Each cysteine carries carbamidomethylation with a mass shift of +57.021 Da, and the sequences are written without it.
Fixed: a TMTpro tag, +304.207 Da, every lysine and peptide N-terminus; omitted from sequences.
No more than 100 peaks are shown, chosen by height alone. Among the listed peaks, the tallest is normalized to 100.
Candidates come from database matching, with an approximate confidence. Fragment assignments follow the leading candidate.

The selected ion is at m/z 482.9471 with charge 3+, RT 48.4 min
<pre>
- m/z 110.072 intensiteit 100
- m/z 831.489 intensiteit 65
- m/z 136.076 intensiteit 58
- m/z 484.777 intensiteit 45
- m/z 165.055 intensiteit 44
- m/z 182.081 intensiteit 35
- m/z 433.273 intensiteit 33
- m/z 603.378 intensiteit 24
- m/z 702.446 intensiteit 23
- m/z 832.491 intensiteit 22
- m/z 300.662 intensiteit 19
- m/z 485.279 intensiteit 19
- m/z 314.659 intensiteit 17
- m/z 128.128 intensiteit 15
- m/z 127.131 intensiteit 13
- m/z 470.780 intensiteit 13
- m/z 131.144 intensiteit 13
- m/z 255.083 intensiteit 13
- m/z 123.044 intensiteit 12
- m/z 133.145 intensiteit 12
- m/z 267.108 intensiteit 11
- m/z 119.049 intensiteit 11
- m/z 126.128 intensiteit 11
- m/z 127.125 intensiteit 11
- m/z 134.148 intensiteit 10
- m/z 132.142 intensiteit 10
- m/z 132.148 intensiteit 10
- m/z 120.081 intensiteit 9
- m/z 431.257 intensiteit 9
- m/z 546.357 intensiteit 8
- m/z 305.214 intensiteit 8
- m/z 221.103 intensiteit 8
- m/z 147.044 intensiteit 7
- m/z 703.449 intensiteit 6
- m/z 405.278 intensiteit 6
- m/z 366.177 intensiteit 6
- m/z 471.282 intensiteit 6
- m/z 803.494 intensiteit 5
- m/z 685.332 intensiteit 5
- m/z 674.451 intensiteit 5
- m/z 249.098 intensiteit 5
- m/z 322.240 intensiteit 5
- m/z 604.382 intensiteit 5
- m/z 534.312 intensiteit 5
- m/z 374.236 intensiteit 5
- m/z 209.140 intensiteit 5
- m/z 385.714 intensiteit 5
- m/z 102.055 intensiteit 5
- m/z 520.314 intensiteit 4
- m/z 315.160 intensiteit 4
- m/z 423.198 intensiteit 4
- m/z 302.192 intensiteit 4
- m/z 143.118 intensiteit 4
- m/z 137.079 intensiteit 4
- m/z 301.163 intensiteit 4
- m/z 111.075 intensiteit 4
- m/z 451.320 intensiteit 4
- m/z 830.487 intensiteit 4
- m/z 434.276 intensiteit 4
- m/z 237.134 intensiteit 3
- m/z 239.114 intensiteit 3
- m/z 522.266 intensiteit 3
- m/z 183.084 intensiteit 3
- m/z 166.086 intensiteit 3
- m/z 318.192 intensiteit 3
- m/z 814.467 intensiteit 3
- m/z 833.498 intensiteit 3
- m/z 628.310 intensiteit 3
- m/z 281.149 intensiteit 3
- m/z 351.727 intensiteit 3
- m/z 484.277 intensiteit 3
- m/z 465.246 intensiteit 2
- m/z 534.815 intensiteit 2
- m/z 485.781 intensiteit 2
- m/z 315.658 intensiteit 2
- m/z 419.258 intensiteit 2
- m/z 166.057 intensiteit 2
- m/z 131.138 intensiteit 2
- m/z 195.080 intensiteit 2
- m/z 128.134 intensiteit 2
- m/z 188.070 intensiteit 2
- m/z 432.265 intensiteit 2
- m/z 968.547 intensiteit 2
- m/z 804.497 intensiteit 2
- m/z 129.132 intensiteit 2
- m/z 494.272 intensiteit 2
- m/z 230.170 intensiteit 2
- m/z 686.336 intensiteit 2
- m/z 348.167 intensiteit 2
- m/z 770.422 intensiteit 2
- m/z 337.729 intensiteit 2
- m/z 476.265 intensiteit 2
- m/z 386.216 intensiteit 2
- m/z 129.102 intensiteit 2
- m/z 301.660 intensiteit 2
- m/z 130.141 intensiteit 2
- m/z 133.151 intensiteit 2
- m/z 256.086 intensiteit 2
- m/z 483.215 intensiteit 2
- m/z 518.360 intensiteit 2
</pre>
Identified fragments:
ion	m/z
y1 +Y	182.081
y2 +V	281.149
y8³⁺	301.163
b1 +Q	433.273
b2 +I	546.357
b3 +G	603.378
b4 +V	702.446
b5 +E	831.489
b6 +H	968.547
b6²⁺	484.777
b7²⁺ +V	534.312
b5-NH3	814.467
b6-NH3²⁺	476.265
a1	405.278
a2	518.360
a4	674.451
a5	803.494
HV-CO internal	209.140
HV internal	237.134
EH-CO internal	239.114
EH-H2O internal	249.098
EH internal	267.108
VEH-H2O internal	348.167
VEH internal	366.177
GVEH internal	423.198
VEHV internal	465.246
imm. E	102.055
imm. H	110.072
imm. Y	136.076
intact tag	305.214
reporter ion	126.128
reporter ion	127.125
reporter ion	127.131
reporter ion	128.128
reporter ion	128.134
reporter ion	129.132
reporter ion	130.141
reporter ion	131.138
reporter ion	131.144
reporter ion	132.142
reporter ion	132.148
reporter ion	133.145
reporter ion	133.151
reporter ion	134.148
imm. H+i	111.075
imm. Y+i	137.079
y1+i	183.084
b1+i	434.276
b6²⁺+i	485.279
b6²⁺+2i	485.781
b7²⁺+i	534.815
b3+i	604.382
b4+i	703.449
a5+i	804.497
b5+i	832.491
b5+2i	833.498
Best hit: QIGVEHVVVY
Confidence: 0.99
PTMs: only the fixed ones | Calculated mass: 1445.8203 Da | Share of listed intensity explained: 72% | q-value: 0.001 | Taxon: Homo sapiens | Peptide ends: one end was not made by the enzyme | Order not fixed by the main ion series: none

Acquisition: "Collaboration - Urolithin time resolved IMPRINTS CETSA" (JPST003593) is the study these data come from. The sample was sourced from Homo sapiens. Recorded for this sample: strain: HEK293; material: cells; fraction: 8. Protein digestion was performed with trypsin. Mass spectrometer: Q Exactive. Fragmentation method: HCD.